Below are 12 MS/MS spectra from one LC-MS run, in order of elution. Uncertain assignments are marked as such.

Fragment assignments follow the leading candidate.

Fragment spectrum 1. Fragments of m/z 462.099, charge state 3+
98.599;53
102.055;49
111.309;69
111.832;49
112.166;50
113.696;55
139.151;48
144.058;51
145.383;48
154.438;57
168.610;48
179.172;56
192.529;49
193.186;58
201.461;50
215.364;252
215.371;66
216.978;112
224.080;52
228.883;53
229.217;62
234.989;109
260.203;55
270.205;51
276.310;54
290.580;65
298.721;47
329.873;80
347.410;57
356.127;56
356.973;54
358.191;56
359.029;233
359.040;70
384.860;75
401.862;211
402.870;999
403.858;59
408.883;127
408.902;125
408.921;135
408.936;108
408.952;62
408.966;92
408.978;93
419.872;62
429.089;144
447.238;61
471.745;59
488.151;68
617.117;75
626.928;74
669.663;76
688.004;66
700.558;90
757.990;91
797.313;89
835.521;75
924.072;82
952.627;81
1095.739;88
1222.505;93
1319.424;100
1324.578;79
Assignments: -
Top hit: unidentified

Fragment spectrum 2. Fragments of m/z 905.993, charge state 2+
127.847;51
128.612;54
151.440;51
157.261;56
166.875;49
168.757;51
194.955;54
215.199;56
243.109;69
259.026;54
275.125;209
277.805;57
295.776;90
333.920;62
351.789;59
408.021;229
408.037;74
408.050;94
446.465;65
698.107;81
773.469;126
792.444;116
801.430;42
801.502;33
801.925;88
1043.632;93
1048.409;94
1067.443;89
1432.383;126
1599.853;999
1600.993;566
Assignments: -
Top hit: no reliable match

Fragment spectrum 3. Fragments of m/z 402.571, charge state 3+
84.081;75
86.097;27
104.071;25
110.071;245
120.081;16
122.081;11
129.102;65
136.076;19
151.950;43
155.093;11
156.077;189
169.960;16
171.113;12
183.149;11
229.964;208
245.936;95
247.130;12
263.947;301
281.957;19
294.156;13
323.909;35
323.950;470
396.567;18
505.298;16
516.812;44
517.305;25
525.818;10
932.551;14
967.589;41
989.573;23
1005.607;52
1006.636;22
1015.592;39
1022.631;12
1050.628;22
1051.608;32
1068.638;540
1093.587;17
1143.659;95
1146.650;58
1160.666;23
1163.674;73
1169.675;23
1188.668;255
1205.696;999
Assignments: -
Top hit: no confident match

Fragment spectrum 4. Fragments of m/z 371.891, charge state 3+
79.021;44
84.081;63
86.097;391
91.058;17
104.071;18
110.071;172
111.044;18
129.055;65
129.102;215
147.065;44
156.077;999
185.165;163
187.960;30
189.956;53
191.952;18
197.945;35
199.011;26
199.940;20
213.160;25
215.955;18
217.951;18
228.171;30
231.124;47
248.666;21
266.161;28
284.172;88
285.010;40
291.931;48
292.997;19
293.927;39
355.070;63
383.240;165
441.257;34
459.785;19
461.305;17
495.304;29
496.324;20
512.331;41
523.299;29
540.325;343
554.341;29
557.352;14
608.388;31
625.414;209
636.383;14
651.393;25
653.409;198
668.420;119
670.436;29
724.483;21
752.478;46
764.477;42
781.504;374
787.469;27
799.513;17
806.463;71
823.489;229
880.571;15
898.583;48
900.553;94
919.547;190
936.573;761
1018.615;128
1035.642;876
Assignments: -
Top hit: no reliable match

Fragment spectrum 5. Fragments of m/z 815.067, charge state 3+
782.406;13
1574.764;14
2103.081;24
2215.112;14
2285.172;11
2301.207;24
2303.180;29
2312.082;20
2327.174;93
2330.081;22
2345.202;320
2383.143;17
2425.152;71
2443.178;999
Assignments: -
Top hit: unknown

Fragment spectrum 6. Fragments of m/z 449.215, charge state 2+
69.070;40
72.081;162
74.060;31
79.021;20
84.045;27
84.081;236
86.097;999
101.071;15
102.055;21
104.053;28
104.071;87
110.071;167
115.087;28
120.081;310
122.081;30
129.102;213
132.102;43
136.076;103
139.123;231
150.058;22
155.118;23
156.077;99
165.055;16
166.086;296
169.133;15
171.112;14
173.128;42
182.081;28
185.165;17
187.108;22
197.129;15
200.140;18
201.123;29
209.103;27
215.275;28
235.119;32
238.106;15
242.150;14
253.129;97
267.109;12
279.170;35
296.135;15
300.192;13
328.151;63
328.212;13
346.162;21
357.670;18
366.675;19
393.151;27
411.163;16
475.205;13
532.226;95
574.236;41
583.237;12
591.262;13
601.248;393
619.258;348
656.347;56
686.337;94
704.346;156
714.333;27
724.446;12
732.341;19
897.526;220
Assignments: 166.086 = y1; 279.170 = y2; 209.103 = b2; 346.162 = b3; 475.205 = b4; 238.106 = b4++; 532.226 = b5; 619.258 = b6; 732.341 = b7; 366.675 = b7++; 328.151 = b3-H2O; 601.248 = b6-H2O; 714.333 = b7-H2O; 357.670 = b7-H2O++; 591.262 = a6; 704.346 = a7; 173.128 = int(SI-CO); 201.123 = int(SI); 267.109 = int(HE); 411.163 = int(HEGS); 84.045 = imm E-H2O; 86.097 = imm L/I; 102.055 = imm E; 110.071 = imm H; 120.081 = imm F
Top hit: HAHEGSIF, highly likely, 90%
Modified residues: none
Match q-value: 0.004

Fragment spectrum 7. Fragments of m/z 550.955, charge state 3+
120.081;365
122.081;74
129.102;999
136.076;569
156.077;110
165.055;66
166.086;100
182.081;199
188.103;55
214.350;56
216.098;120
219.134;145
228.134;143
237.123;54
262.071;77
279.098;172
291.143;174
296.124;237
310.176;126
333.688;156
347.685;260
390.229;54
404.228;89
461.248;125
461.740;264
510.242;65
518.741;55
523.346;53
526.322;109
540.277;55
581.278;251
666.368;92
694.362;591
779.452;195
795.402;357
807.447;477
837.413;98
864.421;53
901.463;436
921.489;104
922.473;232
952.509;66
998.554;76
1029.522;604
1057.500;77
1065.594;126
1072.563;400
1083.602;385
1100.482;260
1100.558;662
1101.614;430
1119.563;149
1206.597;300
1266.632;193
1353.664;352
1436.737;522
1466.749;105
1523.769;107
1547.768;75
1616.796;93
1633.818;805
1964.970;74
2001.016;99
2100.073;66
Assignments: 219.134 = y2; 581.278 = b5; 291.143 = b5++; 694.362 = b6; 347.685 = b6++; 807.447 = b7; 404.228 = b7++; 922.473 = b8; 461.740 = b8++; 666.368 = a6; 779.452 = a7; 120.081 = imm F; 136.076 = imm Y
Top hit: GYGRFLIDFSYLLS, highly likely, 90%
Modified residues: none
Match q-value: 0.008

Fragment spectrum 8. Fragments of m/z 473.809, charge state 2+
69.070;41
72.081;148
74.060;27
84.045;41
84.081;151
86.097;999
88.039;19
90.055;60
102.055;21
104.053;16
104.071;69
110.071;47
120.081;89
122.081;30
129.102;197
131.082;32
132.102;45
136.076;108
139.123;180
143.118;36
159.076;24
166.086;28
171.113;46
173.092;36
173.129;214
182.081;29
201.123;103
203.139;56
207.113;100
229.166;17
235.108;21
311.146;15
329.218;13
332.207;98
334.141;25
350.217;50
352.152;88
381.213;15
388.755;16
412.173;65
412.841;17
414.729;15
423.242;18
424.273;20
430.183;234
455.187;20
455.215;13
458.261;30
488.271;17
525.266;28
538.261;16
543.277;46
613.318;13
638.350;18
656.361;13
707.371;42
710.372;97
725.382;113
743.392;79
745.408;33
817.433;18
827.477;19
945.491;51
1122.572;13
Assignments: -
Top hit: no confident match

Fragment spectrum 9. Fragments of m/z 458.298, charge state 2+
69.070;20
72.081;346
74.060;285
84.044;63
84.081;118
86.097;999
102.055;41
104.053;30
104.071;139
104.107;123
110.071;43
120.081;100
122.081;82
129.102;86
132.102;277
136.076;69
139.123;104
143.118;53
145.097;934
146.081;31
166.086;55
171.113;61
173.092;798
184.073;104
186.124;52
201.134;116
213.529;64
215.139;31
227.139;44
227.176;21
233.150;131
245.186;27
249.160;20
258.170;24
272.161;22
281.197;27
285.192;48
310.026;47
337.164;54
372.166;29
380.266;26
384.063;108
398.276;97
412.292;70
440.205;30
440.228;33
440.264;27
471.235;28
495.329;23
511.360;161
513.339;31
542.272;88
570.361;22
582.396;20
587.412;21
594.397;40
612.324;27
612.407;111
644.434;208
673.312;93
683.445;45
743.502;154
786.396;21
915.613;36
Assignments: 132.102 = y1; 233.150 = y2; 587.412 = y5; 644.434 = y6; 743.502 = y7; 173.092 = b2; 272.161 = b3; 570.361 = b6; 683.445 = b7; 215.139 = y2-H2O; 74.060 = a1; 145.097 = a2; 143.118 = int(AV-CO); 171.113 = int(AV); 186.124 = int(GK); 227.176 = int(LL); 285.192 = int(VGK); 398.276 = int(VGKL); 412.292 = int(GKLL); 72.081 = imm V; 84.081 = imm K-NH3; 86.097 = imm L/I
Top hit: TAVGKLLTL, more likely than not, 75%; alternatively TAVVKLATL, less likely, 20%
Different peptides fit this precursor.

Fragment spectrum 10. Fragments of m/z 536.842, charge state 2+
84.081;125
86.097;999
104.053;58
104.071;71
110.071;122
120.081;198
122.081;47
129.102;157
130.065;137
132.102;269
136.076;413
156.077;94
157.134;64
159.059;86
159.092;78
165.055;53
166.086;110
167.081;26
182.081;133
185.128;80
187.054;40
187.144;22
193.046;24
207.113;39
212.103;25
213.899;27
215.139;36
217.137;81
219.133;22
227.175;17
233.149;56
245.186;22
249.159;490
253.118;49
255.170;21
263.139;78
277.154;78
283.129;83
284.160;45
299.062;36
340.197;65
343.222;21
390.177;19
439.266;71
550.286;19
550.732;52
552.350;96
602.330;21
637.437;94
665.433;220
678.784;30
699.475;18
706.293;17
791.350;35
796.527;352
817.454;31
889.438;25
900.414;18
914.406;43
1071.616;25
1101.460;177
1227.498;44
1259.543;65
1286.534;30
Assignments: -
Top hit: unknown

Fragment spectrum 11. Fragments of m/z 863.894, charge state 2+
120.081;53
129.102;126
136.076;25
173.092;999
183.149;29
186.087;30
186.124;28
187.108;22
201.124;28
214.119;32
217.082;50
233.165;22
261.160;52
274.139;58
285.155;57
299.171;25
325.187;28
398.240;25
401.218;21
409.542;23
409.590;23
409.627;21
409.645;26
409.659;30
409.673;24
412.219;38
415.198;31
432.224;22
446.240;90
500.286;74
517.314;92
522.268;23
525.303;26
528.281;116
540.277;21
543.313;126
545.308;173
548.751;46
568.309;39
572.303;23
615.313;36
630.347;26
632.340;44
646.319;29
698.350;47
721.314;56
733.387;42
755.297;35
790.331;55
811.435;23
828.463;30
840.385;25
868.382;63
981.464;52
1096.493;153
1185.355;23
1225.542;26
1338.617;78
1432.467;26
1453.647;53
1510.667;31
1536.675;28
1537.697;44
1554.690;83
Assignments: 173.092 = y2; 274.139 = y3; 721.314 = b6; 868.382 = b7; 981.464 = b8; 1096.493 = b9; 548.751 = b9++; 1338.617 = b11; 1453.647 = b12; 1554.690 = b13; 1536.675 = b13-H2O; 183.149 = a2; 840.385 = a7; 217.082 = int(DT); 233.165 = int(FI-CO); 261.160 = int(FI); 755.297 = int(PDEEHF); 120.081 = imm F
Top hit: IPDEEHFIDIEDTPG, almost certain, 98%
Modified residues: none
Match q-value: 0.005

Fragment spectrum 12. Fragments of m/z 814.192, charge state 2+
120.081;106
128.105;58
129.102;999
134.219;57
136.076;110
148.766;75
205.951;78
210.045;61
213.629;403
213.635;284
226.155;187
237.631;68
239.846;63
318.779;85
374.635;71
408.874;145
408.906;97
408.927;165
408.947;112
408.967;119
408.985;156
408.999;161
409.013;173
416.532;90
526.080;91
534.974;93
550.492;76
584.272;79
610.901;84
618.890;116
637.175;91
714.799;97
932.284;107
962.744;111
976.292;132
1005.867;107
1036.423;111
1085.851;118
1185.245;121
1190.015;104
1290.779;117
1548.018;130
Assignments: -
Top hit: not identified

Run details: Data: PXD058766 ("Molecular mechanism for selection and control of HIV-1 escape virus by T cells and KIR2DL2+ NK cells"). Species listed for the study: Homo sapiens and Human immunodeficiency virus 1. The sample: strain: CD4.221-C*12:02; material: B lymphoblastoid cells; treatment: HIV-1 NL4-3 PolV472A infection; genotype: virus Pol V472A mutant; time: 3 days post infection; extract: HLA class I peptides (W6/32 immunoprecipitation); fraction: odd fraction pool. Note that the peptides were measured with no protease digestion. Spectra were acquired on Q Exactive HF.